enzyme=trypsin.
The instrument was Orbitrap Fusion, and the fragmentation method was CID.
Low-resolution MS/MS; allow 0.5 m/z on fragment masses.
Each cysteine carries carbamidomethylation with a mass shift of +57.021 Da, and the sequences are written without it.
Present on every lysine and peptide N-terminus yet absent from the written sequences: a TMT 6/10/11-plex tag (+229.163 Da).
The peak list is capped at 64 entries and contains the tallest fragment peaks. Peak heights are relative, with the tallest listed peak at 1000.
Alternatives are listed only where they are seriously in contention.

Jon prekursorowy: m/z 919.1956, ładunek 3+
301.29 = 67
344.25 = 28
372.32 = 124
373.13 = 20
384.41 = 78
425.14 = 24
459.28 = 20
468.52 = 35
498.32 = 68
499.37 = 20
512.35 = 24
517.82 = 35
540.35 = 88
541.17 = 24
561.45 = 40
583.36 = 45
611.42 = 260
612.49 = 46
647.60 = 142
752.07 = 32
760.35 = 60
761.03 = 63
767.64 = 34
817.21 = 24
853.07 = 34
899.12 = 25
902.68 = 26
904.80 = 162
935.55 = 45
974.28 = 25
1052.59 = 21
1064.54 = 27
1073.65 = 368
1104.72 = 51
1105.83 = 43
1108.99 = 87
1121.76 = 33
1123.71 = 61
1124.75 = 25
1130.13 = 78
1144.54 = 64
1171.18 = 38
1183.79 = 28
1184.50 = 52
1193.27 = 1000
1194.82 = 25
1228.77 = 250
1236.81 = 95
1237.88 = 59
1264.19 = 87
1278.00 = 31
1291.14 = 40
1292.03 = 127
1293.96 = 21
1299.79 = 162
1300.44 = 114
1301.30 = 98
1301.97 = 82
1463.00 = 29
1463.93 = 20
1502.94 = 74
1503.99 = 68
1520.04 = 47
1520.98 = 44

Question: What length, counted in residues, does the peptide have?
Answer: Peptide length = 25 residues.

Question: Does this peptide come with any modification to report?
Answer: Modifications to report: none.

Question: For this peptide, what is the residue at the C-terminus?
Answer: Residue: arginine (R).

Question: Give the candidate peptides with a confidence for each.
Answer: AAPAAPTGSVALPEATPQEIRPILR (high)

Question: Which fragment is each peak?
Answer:
498.32  y4
1121.76  y9
561.45  y9++
1293.96  y11
647.60  y11++
1520.04  y13
817.21  y14++
974.28  y18++
1108.99  y21++
301.29  b1
372.32  b2
540.35  b4
611.42  b5
1052.59  b10
1123.71  b11
1236.81  b12
1463.00  b14
1104.72  y9-NH3
1502.94  y13-NH3
935.55  b9-H2O
344.25  a2
373.13  b2 isotope
499.37  y4 isotope
541.17  b4 isotope
612.49  b5 isotope
1105.83  y9-NH3 isotope
1124.75  b11 isotope
1237.88  b12 isotope
1463.93  b14 isotope
1503.99  y13-NH3 isotope
1520.98  y13 isotope

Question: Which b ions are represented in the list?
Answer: b1, b2, b4, b5, b10, b11, b12 and b14.

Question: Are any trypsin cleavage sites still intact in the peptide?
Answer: None.

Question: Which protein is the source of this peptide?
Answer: EamA family transporter (PAPYR_1355, A0ABQ8UUF6), residues 382 to 406.

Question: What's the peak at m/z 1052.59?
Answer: The ion b10 accounts for m/z 1052.59: the first 10 residues (AAPAAPTGSV), charge 1+.